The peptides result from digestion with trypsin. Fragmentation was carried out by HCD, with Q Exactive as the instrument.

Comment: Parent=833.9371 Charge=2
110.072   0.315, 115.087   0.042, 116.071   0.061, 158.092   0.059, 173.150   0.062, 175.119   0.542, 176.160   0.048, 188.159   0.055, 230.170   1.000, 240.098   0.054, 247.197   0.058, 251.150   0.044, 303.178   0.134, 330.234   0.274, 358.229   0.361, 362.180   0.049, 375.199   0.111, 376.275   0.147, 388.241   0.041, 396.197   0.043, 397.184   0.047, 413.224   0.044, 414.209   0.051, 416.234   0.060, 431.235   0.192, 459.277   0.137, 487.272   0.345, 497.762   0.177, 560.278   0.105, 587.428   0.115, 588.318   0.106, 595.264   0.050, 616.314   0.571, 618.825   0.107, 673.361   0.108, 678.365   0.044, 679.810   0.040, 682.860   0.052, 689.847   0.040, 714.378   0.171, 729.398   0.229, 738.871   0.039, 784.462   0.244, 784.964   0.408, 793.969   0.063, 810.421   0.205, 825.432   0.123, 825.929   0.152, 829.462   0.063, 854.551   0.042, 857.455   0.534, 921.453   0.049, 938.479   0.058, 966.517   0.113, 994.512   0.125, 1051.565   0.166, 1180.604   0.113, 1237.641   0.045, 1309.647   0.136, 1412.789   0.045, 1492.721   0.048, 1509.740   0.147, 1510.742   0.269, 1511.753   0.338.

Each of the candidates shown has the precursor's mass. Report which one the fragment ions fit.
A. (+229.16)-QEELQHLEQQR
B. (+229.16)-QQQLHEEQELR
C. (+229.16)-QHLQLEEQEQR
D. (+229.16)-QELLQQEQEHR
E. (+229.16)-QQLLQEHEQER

A, peptide (+229.16)-QEELQHLEQQR. Match counts for b and y ions: 19 for A, 3 for B, 6 for C, 5 for D and 3 for E.

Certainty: high
Fragment assignments: y1 = 175.119; y2 = 303.178; y3 = 431.235; y4 = 560.278; y5 = 673.361; y6 = 810.421; y7 = 938.479; y8 = 1051.565; y9 = 1180.604; y10 = 1309.647; b1 = 358.229; b2 = 487.272; b3 = 616.314; b4 = 729.398; b5 = 857.455; b6 = 994.512; b6^2 = 497.762; b8^2 = 618.825; b9^2 = 682.860; y1-NH3 = 158.092; y3-H2O = 413.224; y3-NH3 = 414.209; y7-NH3 = 921.453; a1 = 330.234; a2 = 459.277; a3 = 588.318; a5 = 829.462; a6 = 966.517; precursor-NH3^2 = 825.432; internal HL = 251.150; imm. H = 110.072; whole tag = 230.170; precursor-NH3^2 iso1 = 825.929